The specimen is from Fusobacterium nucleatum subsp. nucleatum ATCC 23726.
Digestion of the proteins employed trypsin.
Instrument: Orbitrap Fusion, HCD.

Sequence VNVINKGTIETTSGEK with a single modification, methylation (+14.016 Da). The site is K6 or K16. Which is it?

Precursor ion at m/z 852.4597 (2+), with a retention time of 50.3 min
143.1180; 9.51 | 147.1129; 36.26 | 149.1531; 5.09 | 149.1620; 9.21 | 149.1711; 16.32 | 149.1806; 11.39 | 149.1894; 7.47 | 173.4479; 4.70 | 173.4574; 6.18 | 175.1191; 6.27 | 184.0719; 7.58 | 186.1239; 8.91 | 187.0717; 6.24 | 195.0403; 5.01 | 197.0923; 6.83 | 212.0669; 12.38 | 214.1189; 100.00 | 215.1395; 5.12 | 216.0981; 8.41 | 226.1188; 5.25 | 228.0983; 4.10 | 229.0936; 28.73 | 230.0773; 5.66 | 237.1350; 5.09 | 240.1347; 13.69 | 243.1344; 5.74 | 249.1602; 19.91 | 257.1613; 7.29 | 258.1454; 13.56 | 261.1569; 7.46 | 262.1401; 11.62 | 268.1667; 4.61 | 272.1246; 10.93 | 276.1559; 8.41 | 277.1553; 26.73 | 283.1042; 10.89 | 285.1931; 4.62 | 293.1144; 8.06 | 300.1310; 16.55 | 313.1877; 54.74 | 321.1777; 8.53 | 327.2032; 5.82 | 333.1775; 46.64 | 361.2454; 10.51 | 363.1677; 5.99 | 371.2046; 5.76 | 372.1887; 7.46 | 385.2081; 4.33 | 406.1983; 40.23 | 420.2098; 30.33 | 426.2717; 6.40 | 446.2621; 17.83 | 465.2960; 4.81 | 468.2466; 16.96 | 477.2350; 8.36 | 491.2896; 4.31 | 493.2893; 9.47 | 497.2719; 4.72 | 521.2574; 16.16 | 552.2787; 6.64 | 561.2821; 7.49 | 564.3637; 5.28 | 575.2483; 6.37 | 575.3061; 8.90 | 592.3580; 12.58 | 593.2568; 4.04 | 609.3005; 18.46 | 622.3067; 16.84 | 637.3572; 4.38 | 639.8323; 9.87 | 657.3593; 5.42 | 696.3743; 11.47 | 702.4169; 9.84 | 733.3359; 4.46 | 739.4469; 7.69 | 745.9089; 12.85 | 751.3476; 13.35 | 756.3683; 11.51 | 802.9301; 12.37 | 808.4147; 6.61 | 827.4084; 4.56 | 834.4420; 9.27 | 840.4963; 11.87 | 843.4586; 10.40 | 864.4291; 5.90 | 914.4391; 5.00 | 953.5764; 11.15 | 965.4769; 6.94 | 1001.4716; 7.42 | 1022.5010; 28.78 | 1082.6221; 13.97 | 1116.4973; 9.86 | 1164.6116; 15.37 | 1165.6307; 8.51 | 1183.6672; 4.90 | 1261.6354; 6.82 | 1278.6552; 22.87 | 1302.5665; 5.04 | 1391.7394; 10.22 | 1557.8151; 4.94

A modification at K6 accounts for y1+ at 147.1129, y3+ at 333.1775 and y4+ at 420.2098, whereas one at K16 does not. K6 is the modified position, so the peptide reads VNVINK[+14.0157]GTIETTSGEK.

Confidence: fairly high, 90%
Annotated peaks: 147.11: y1+; 186.12: a2+; 187.07: internal GE; 197.09: b2-NH3+; 214.12: b2+; 215.14: internal TI; 243.13: internal IE; 257.16: internal NK[+14.0157]; 258.15: y2-H2O+; 276.16: y2+; 285.19: a3+; 313.19: b3+; 327.20: internal NVI; 333.18: y3+; 420.21: y4+; 426.27: b4+; 521.26: y5+; 622.31: y6+; 639.83: y12++; 696.37: y13++; 733.34: y7-H2O+; 739.45: b7+; 745.91: y14++; 751.35: y7+; 802.93: y15++; 840.50: b8+; 843.46: prec-H2O++; 864.43: y8+; 953.58: b9+; 965.48: y9+; 1022.50: y10+; 1082.62: b10+; 1164.61: y11+; 1183.67: b11+; 1261.64: y12-NH3+; 1278.66: y12+; 1391.74: y13+; 1557.82: b15+